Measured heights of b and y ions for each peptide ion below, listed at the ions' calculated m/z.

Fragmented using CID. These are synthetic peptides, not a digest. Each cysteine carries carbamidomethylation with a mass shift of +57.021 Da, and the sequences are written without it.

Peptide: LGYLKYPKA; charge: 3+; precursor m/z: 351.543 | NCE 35
171.113,417 = b2;
239.637,417 = y4^2;
288.181,208 = b5^2;
315.203,833 = y3;
334.176,1875 = b3;
360.226,208 = y6^2;
369.713,625 = b6^2;
441.758,2708 = y7^2;
470.269,10000 = y8^2;
478.266,625 = y4

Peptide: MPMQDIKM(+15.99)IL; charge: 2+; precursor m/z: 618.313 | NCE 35
229.101,392 = b2;
245.186,784 = y2;
360.141,980 = b3;
374.717,392 = y6^2;
392.221,784 = y3;
438.747,588 = y7^2;
488.200,1372 = b4;
496.224,3333 = b8^2;
504.267,784 = y8^2;
520.316,5098 = y4;
552.793,10000 = y9^2;
603.227,1960 = b5;
633.400,1372 = y5;
716.311,4119 = b6;
748.427,1372 = y6;
844.406,4707 = b7;
876.486,784 = y7;
991.441,1765 = b8;
1007.526,784 = y8;
1104.579,980 = y9

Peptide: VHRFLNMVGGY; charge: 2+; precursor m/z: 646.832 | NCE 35
237.135,1087 = b2;
239.103,544 = y2;
296.124,1087 = y3;
327.198,217 = b5^2;
384.219,1087 = b6^2;
393.236,1087 = b3;
395.193,1957 = y4;
449.739,5977 = b7^2;
499.274,10000 = b8^2;
526.233,2065 = y5;
527.784,7607 = b9^2;
540.304,1848 = b4;
556.295,9131 = b10^2;
597.298,3369 = y10^2;
640.276,435 = y6;
653.388,1522 = b5;
753.360,652 = y7;
767.431,2065 = b6;
898.472,4131 = b7;
900.428,870 = y8;
997.540,4565 = b8;
1054.562,435 = b9;
1056.530,2610 = y9;
1111.583,326 = b10

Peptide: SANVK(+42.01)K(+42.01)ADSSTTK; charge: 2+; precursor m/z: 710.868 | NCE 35
248.160,900 = y2;
273.119,800 = b3;
349.208,1500 = y3;
355.172,300 = y7^2;
356.703,100 = b6^2;
372.188,2200 = b4;
436.240,2000 = y4;
440.225,200 = y8^2;
523.272,5801 = y5;
525.277,3000 = y9^2;
542.293,3799 = b5;
574.812,1700 = y10^2;
631.833,6602 = y11^2;
638.299,4600 = y6;
667.352,600 = y12^2;
783.436,2300 = b7;
879.442,8599 = y8;
898.463,2600 = b8;
985.495,1500 = b9;
1049.547,10000 = y9;
1072.527,1200 = b10;
1148.616,1500 = y10;
1173.575,900 = b11;
1262.659,300 = y11;
1274.622,1000 = b12

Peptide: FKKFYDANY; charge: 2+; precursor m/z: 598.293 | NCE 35
182.081,600 = y1;
276.171,2500 = b2;
296.124,1700 = y2;
367.161,1000 = y3;
404.266,900 = b3;
415.216,400 = b6^2;
450.734,1400 = b7^2;
482.188,800 = y4;
507.756,10000 = b8^2;
524.759,800 = y8^2;
551.334,1801 = b4;
645.251,800 = y5;
714.397,3101 = b5;
792.320,1100 = y6;
829.424,4299 = b6;
900.461,4299 = b7;
920.415,5898 = y7;
1014.504,1700 = b8;
1048.510,200 = y8

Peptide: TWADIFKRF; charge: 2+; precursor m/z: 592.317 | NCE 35
166.086,100 = y1;
288.134,4399 = b2;
299.179,300 = y4^2;
322.187,1600 = y2;
355.721,500 = y5^2;
359.171,600 = b3;
413.235,500 = y6^2;
431.727,300 = b7^2;
448.753,3799 = y7^2;
450.282,2100 = y3;
474.198,1600 = b4;
509.777,7202 = b8^2;
541.793,2700 = y8^2;
597.351,1801 = y4;
710.435,3501 = y5;
734.351,1500 = b6;
825.462,3799 = y6;
862.446,200 = b7;
896.499,10000 = y7;
1018.547,2100 = b8

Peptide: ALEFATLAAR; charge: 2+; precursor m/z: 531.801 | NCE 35
175.119,1300 = y1;
185.128,2900 = b2;
246.156,4199 = y2;
301.685,200 = y6^2;
314.171,3201 = b3;
317.193,7500 = y3;
375.219,200 = y7^2;
430.277,6401 = y4;
439.740,3301 = y8^2;
461.239,3101 = b4;
496.282,1200 = y9^2;
602.362,7100 = y6;
633.324,2700 = b6;
746.408,3701 = b7;
749.430,10000 = y7;
817.445,4299 = b8;
878.473,8701 = y8;
888.483,1200 = b9

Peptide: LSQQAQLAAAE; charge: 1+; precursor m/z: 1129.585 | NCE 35
474.256,100 = y5;
528.278,200 = b5;
602.314,200 = y6;
656.336,500 = b6;
673.352,200 = y7;
769.420,1200 = b7;
801.410,300 = y8;
840.457,3701 = b8;
911.495,6499 = b9;
929.469,400 = y9;
982.532,10000 = b10

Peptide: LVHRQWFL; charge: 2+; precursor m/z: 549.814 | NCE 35
213.160,200 = b2;
279.170,900 = y2;
350.219,600 = b3;
410.732,2200 = b6^2;
443.738,9399 = y6^2;
465.250,200 = y3;
484.267,10000 = b7^2;
493.272,2100 = y7^2;
506.320,700 = b4;
593.308,100 = y4;
634.378,700 = b5;
749.409,1100 = y5;
820.458,1700 = b6;
886.468,1500 = y6;
967.526,200 = b7

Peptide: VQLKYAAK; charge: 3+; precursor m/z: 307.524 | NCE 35
147.113,200 = y1;
218.150,300 = y2;
226.629,900 = y4^2;
228.134,1899 = b2;
235.160,600 = b4^2;
289.187,800 = y3;
290.676,400 = y5^2;
316.692,200 = b5^2;
341.218,500 = b3;
347.218,10000 = y6^2;
352.211,200 = b6^2;
387.729,100 = b7^2;
411.248,2600 = y7^2;
452.250,1000 = y4;
469.313,200 = b4

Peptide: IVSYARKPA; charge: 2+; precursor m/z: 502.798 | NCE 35
187.108,1100 = y2;
213.160,1600 = b2;
300.192,400 = b3;
315.203,300 = y3;
353.206,700 = y6^2;
396.722,7402 = y7^2;
446.256,3000 = y8^2;
458.274,1899 = b8^2;
471.304,500 = y4;
542.341,1200 = y5;
690.393,300 = b6;
705.404,1200 = y6;
792.436,10000 = y7;
818.488,2900 = b7;
891.505,500 = y8

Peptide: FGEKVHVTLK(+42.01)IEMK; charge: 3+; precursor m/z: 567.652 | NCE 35
205.097,700 = b2;
231.621,200 = b4^2;
260.644,500 = y4^2;
278.153,1801 = y2;
334.140,500 = b3;
345.696,200 = y5^2;
349.685,1400 = b6^2;
399.219,2300 = b7^2;
402.238,500 = y6^2;
407.196,500 = y3;
449.743,1300 = b8^2;
452.762,1200 = y7^2;
462.235,700 = b4;
502.296,1500 = y8^2;
506.285,800 = b9^2;
520.280,1400 = y4;
561.303,10000 = b5;
570.826,200 = y9^2;
591.338,2500 = b10^2;
620.360,300 = y10^2;
647.880,1400 = b11^2;
684.408,1000 = y11^2;
690.385,2300 = y5;
698.362,2600 = b6;
712.401,5000 = b12^2;
748.929,1100 = y12^2;
777.440,3201 = y13^2;
777.921,1700 = b13^2;
797.430,800 = b7;
803.470,2100 = y6;
898.478,300 = b8;
904.517,4099 = y7;
1003.586,500 = y8;
1011.562,200 = b9

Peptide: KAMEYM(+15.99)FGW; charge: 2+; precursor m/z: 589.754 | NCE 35
200.139,200 = b2;
205.097,3501 = y1;
262.119,3101 = y2;
331.180,1100 = b3;
385.664,400 = b6^2;
409.187,5098 = y3;
459.198,300 = b7^2;
460.222,4500 = b4;
487.709,1000 = b8^2;
556.222,3601 = y4;
623.286,3899 = b5;
719.286,5000 = y5;
770.321,8501 = b6;
848.328,1600 = y6;
917.390,6602 = b7;
974.411,10000 = b8;
979.369,800 = y7;
1050.406,100 = y8